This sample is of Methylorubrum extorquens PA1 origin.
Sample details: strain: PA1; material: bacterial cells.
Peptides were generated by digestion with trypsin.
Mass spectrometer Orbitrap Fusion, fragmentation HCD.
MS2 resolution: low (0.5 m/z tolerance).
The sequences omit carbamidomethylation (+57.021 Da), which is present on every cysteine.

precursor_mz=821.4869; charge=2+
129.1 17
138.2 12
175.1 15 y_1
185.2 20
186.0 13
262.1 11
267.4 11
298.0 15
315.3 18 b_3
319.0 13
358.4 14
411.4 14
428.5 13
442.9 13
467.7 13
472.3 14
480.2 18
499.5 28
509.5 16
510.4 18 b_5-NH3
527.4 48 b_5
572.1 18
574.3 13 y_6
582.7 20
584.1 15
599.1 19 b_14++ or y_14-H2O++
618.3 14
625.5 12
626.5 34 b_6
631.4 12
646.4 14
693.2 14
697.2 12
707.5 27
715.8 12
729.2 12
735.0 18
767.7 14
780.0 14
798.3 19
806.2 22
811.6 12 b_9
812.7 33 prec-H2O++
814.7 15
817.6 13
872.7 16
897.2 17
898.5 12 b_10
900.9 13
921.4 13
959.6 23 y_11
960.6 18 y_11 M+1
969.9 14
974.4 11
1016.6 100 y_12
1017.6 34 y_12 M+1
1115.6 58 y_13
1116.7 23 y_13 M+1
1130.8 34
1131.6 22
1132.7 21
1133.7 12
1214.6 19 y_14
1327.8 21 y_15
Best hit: KSVLVVGGASGLGAATVR
Confidence in the match: almost certain
Modifications: none
Mass error: +1.2 ppm
Intensity explained: 42%
Bond coverage: 9 of 17
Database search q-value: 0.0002
Measured neutral mass: 1640.959 Da
Order taken from the database: K1-V3, G8-A9, G11-L12, G13-V17